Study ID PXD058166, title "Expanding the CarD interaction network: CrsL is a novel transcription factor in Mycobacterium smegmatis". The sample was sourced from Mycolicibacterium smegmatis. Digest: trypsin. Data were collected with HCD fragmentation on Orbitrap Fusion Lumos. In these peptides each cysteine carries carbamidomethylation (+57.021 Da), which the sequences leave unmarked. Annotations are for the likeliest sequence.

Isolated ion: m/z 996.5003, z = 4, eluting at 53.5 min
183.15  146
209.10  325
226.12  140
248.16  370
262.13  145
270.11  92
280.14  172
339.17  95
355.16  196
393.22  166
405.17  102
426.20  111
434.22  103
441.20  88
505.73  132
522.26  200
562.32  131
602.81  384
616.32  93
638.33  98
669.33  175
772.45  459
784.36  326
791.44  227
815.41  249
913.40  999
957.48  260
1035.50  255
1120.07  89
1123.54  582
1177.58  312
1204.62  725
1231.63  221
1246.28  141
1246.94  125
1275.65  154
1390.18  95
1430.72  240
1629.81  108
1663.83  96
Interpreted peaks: 248.16 (y2), 434.22 (y4), 562.32 (y5), 772.45 (y7), 1204.62 (y11), 602.81 (y11++), 1275.65 (y12), 638.33 (y12++), 1629.81 (y15), 815.41 (y15++), 1035.50 (y19++), 1430.72 (y27++), 209.10 (b2), 280.14 (b3), 393.22 (b4), 522.26 (b5), 669.33 (b6), 784.36 (b7), 913.40 (b8), 505.73 (b9++), 1123.54 (b10), 1663.83 (b16), 1120.07 (b21++), 1177.58 (b22++), 1390.18 (b26++), 262.13 (b3-H2O), 226.12 (PQ internal), 270.11 (PDG internal), 355.16 (PQE internal), 426.20 (PQEA internal), 441.20 (PLDD internal)
Candidates:
#1 HAAIEFDEPIPSATALHLPLDDPQEAPDGYPIKADTK (secure)
Modifications: none
Monoisotopic mass: 3981.9636 Da
Precursor mass error: +2.1 ppm
Backbone bonds with an ion: 19 of 36